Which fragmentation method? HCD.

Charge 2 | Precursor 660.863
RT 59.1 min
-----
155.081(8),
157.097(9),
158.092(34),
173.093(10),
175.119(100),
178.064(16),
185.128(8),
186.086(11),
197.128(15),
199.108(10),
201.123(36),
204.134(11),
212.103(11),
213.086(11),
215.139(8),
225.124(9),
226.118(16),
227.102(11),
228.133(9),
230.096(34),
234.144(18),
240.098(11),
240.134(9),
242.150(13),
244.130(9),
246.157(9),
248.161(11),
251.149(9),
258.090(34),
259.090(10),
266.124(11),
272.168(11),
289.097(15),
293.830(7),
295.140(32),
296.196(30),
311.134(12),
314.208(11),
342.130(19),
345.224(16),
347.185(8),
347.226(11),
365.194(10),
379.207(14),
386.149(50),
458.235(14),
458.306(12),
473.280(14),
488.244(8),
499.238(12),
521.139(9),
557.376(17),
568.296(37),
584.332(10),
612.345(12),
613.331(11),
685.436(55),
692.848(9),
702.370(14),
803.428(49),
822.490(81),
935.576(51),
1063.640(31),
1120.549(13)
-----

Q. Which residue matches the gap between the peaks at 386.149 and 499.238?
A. A residue mass of 113.084, that of leucine or isoleucine (L/I), matches the observed gap of 113.089.

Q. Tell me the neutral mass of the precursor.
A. 1319.711 Da, where the mass equals 2 times (m/z − 1.00728).

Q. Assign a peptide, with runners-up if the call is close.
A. PC(+57.02)QLHQVIVAR
Confidence: 99%
Alternatives: none in contention

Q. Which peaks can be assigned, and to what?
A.
- y1, 175.119
- y7, 822.490
- y6, 685.436
- y8, 935.576
- b3, 386.149
- b2, 258.090
- a2, 230.096
- y1-NH3, 158.092
- y9, 1063.640
- y5, 557.376
- y3, 345.224
- internal C(+57.02)Q, 289.097
- internal QLH, 379.207
- internal QL, 242.150
- b4, 499.238
- y4, 458.306
- y10^2, 612.345
- internal HQ, 266.124
- internal HQV, 365.194
- internal QV, 228.133
- internal LH, 251.149
- y2, 246.157

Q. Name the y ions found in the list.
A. y1, y2, y3, y4, y5, y6, y7, y8, y9 and y10.

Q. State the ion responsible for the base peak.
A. m/z 175.119, ion y1, the last residue (R), charge 1+.

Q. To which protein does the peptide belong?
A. Calpain-2 catalytic subunit (CAPN2, P17655), residues 639 to 649.

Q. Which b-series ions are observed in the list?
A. b2, b3 and b4.